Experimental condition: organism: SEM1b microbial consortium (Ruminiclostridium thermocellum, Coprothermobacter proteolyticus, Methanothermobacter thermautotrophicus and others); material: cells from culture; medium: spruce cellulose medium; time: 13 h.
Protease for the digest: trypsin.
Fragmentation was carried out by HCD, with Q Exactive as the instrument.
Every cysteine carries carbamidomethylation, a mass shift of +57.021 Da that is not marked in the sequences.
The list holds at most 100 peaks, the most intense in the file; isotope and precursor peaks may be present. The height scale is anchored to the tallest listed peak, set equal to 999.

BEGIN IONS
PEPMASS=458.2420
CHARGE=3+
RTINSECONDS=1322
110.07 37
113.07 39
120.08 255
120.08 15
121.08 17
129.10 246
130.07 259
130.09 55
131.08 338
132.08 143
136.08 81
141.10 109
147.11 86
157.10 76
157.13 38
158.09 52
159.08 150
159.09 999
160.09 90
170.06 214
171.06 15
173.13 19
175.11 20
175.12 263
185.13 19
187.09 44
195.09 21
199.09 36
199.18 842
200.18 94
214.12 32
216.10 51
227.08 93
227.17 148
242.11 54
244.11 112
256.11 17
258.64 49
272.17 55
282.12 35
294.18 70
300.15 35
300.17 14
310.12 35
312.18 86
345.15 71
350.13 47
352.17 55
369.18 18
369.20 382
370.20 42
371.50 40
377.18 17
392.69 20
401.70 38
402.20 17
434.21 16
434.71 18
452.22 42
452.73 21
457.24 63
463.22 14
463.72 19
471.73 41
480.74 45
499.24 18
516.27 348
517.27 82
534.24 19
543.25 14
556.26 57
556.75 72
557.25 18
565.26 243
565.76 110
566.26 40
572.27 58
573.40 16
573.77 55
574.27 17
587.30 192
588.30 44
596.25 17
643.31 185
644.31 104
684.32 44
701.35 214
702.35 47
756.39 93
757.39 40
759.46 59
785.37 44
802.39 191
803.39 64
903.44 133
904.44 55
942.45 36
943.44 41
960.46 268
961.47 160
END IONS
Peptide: LLWGTTNAFGHR, very strong, 99%
Elemental formula: C63H93N19O16
Calculated mass: 1371.7048 Da
Error: -0.4 ppm
Backbone bonds with an ion: 10 of 11
Source protein: Xylose isomerase (xylA2, L7VN56)
Residues: 138-149
Organism: Thermoclostridium stercorarium
Precursor neutral mass: 1371.704 Da
Residues whose order the peaks leave open: none
Peak assignments:
| m/z | ion |
|---|---|
| 159.09 | immonium W |
| 199.18 | a2 |
| 369.20 | y3 |
| 516.27 | y4 |
| 131.08 | int GT-CO |
| 960.46 | y9 |
| 175.12 | y1 |
| 120.08 | immonium F |
| 565.26 | y10-NH3^2+ |
| 701.35 | y6 |
| 587.30 | y5 |
| 802.39 | y7 |
| 961.47 | y9 isotope |
| 159.08 | int GT |
| 227.17 | b2 |
| 903.44 | y8 |
| 244.11 | int WG |
| 565.76 | y10-NH3^2+ isotope |
| 200.18 | a2 isotope |
| 160.09 | immonium W isotope |
| 312.18 | y2 |
| 517.27 | y4 isotope |
| 345.15 | int WGT |
| 803.39 | y7 isotope |
| 573.77 | y10^2+ |
| 904.44 | y8 isotope |
| 272.17 | int LW-CO |
| 352.17 | y3-NH3 |
| 158.09 | y1-NH3 |
| 216.10 | int TN |
| 258.64 | y4^2+ |
| 702.35 | y6 isotope |
| 480.74 | y9^2+ |
| 785.37 | y7-NH3 |
| 588.30 | y5 isotope |
| 684.32 | y6-NH3 |
| 452.22 | y8^2+ |
| 370.20 | y3 isotope |
| 471.73 | y9-H2O^2+ |
| 943.44 | y9-NH3 |
| 566.26 | y10-NH3^2+ 2nd isotope |
| 401.70 | y7^2+ |
| 110.07 | immonium H |
| 942.45 | y9-H2O |
| 195.09 | int GH |
| 452.73 | y8^2+ isotope |
| 392.69 | y7-H2O^2+ |
| 499.24 | y4-NH3 |
| 402.20 | y7^2+ isotope |
| 574.27 | y10^2+ isotope |
| 121.08 | immonium F isotope |
| 300.17 | int LW |